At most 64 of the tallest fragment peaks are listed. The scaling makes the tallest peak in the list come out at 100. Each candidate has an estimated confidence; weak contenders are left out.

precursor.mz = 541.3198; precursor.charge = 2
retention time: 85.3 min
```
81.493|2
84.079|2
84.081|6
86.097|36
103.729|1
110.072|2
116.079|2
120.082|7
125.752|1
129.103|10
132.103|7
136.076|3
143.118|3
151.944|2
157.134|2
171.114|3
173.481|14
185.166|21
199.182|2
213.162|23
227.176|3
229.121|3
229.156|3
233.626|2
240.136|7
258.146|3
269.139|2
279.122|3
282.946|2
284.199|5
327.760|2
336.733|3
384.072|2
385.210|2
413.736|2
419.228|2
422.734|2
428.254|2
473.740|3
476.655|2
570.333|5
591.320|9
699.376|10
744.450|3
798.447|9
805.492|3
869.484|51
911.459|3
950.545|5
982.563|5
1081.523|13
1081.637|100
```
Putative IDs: {"VLAVEKYFL": "99%"}
Mods: none | Intensity explained: 75% | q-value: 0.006 | Protein's organism: Homo sapiens | Stretches of unproven order: K6-F8
Annotation:
y1: 132.10
y4: 570.33
y5: 699.38
y6: 798.45
y7: 869.48
y8: 982.56
b2: 213.16
b3: 284.20
b8: 950.55
a2: 185.17
precursor: 1081.64
AV-CO internal: 143.12
AV internal: 171.11
VE internal: 229.12
EK-H2O internal: 240.14
EK internal: 258.15
AVEK internal: 428.25
immonium K-NH3: 84.08
immonium L/I: 86.10
immonium F: 120.08
immonium Y: 136.08

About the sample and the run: The sample was taken from Homo sapiens. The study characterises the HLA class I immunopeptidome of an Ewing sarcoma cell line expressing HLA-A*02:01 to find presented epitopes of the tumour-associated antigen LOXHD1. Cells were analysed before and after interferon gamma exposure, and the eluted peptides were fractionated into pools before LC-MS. Recorded for this sample: run type: fraction series; strain: SK-N-MC expressing HLA-A*02:01; material: cells; health: Ewing sarcoma; treatment: untreated; extract: HLA class I peptides (bb7.2 immunoprecipitation); fraction: 7. Note that the peptides were measured with no protease digestion. Tandem mass spectra were obtained on Orbitrap Fusion.